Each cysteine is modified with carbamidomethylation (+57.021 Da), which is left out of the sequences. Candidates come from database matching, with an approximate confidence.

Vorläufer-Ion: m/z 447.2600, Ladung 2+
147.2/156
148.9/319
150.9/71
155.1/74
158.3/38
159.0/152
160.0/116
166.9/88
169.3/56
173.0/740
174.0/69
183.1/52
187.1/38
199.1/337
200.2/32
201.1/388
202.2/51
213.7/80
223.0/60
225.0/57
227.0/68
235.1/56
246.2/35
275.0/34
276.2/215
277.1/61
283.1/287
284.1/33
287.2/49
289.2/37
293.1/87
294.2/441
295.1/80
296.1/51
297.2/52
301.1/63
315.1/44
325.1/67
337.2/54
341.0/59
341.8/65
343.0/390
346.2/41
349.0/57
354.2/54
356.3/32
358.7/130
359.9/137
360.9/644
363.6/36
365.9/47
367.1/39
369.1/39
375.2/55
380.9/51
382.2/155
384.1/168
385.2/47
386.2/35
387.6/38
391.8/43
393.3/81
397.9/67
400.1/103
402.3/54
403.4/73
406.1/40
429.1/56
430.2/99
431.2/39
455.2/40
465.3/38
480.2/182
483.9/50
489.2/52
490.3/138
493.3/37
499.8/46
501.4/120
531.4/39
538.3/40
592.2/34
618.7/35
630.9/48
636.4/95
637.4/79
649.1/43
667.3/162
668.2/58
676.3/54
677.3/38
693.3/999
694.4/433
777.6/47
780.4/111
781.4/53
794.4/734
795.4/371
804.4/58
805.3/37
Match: VTGGVSVFK [very high, 99%]
Mods: none | Formula: C41H68N10O12 | Calculated monoisotopic mass: 892.5018 Da | Error: +4.1 ppm | Matched intensity: 43% | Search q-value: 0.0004 | Species: Filifactor alocis
Peak labels: y1 = 147.2; a2 = 173.0; b2-H2O = 183.1; b2 = 201.1; y2-H2O = 276.2; y2 = 294.2; b4 = 315.1; y3-H2O = 375.2; y3 = 393.3; y4 = 480.2; b6 = 501.4; y6 = 636.4; y7-NH3 = 676.3; y7 = 693.3; y7+i = 694.4; y8 = 794.4; y8+i = 795.4

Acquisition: Taxon: Filifactor alocis. Conditions of this sample: material: cells; medium: fastidious anaerobe agar; time: 3 days; extract: tryptic digest (PreOmics iST). Enzymatic digestion was performed using trypsin. Instrument: Orbitrap Fusion; fragmentation: HCD. Fragments were measured at unit resolution, so match them within 0.5 m/z.